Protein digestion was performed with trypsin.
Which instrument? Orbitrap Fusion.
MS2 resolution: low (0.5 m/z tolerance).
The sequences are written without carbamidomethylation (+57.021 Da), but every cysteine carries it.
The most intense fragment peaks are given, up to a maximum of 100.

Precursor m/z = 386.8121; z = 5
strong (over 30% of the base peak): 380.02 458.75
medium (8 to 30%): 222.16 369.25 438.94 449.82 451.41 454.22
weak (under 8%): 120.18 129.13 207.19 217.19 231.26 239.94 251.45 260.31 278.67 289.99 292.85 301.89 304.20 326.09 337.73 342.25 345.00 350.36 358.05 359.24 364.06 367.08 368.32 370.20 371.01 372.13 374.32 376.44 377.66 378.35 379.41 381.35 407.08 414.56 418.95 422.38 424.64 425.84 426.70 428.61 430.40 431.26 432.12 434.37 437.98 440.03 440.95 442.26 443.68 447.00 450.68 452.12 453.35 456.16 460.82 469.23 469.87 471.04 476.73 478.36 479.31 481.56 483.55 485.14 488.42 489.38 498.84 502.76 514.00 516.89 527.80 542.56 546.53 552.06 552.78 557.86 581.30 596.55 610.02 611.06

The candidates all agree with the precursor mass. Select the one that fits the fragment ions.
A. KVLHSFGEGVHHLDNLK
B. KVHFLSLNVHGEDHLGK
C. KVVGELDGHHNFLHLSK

Option: A; peptide: KVLHSFGEGVHHLDNLK. Match counts for b and y ions: 24 for A, 8 for B and 3 for C.

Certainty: 0.99
Peak assignments: 374.32 is y3 | 438.94 is y7 2+ | 449.82 is b8 2+